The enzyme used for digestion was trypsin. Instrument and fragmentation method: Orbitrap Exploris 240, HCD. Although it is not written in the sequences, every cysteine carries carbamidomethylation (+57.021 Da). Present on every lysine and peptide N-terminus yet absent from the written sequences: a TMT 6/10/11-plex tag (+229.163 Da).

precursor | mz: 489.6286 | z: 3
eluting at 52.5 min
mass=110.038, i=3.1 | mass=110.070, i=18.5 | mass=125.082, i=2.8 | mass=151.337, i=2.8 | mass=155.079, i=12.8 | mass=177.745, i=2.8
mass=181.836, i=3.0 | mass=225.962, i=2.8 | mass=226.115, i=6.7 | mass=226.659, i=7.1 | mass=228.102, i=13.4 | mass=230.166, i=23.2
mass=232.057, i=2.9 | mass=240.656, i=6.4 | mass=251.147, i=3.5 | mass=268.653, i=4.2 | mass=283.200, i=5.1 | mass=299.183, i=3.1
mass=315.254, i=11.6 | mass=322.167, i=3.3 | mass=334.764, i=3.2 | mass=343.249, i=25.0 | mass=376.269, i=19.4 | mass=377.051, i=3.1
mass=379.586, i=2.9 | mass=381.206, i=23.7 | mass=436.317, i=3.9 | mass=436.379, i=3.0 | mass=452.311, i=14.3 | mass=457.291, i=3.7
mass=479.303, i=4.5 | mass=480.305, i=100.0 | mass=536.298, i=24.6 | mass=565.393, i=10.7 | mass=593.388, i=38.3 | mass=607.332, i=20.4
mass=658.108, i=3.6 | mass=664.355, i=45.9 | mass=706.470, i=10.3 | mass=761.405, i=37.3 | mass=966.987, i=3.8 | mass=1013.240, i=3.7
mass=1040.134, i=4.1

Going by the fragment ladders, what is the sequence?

The precursor sits at m/z 489.6286 with charge 3+, so the neutral mass is 1465.864 Da.

y ions in order from the C-terminus, measured from water plus a proton (19.018):
y1 376.269: +357.251 = K(+229.16)
y2 536.298: +160.029 = C(+57.02)
y3 607.332: +71.034 = A
y4 664.355: +57.023 = G
y5 761.405: +97.050 = P
The last y ion falls 705.47 short of MH+, which corresponds to an open gap

b series | from N-terminus | start H+ (1.007):
b1 343.249: +342.242 = L/I with the terminal +229.16
b2 480.305: +137.056 = H
b3 593.388: +113.083 = L/I
b4 706.470: +113.082 = L/I

The spectrum is assigned to LHLLPGACK, calculated mass 1465.884 Da. The steps do not tell L from I, so the letters chosen there are not shown by the ladders.

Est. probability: 0.99
Peak assignments:
110.07 → immonium H
155.08 → int(PG)
226.12 → int(PGA)
230.17 → whole tag
240.66 → b2^2
251.15 → int(HL)
268.65 → y2^2
315.25 → a1
343.25 → b1
376.27 → y1
381.21 → y5^2
452.31 → a2
457.29 → b7-H2O^2
480.31 → b2
536.30 → y2
565.39 → a3
593.39 → b3
607.33 → y3
664.36 → y4
706.47 → b4
761.41 → y5